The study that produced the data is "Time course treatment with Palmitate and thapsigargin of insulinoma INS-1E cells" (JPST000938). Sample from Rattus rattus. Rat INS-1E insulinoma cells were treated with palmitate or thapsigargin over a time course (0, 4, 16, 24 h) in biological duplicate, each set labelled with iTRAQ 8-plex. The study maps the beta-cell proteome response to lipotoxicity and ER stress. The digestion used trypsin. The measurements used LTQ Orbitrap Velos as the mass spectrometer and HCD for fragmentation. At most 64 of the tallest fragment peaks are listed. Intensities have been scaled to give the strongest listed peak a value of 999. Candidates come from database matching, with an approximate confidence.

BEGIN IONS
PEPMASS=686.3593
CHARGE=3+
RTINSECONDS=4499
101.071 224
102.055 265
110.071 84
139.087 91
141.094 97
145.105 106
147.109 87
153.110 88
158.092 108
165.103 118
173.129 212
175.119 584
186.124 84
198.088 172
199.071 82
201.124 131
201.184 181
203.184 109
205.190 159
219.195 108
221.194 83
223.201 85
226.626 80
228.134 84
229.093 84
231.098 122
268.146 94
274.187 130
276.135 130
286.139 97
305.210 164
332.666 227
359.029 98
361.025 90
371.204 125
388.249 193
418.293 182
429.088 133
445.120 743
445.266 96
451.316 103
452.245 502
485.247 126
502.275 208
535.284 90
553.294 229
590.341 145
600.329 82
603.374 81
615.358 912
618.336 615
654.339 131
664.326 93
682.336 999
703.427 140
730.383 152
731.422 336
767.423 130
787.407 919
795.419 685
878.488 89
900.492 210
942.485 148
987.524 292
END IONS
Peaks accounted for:
175.12 → y1 +R
274.19 → y2 +V
502.28 → y4 +NN
615.36 → y5 +L
730.38 → y6 +D
787.41 → y7 +G
900.49 → y8 +L
987.52 → y9 +S
452.25 → b1 +(+304.21)-M(+15.99)
553.29 → b2 +T
682.34 → b3 +E
795.42 → b4 +L
942.49 → b5 +F
158.09 → y1-17
371.20 → y3-17
485.25 → y4-17
535.28 → b2-18
618.34 → b3-64
664.33 → b3-18
731.42 → b4-64
878.49 → b5-64
654.34 → a3
767.42 → a4
173.13 → internal SL-28
201.12 → internal SL
228.13 → internal LN
229.09 → internal NN
231.10 → internal TE
276.14 → internal FQ
286.14 → internal LGD
101.07 → immonium Q
102.06 → immonium E
305.21 → tag ion
Proposed peptide: (+304.21)-M(+15.99)TELFQSLGDLNNVR
Estimated probability: 0.99
PTMs: an iTRAQ 8-plex tag on the N-terminus and oxidation on M1 | Theoretical neutral mass: 2056.0566 Da | Intensity explained: 69%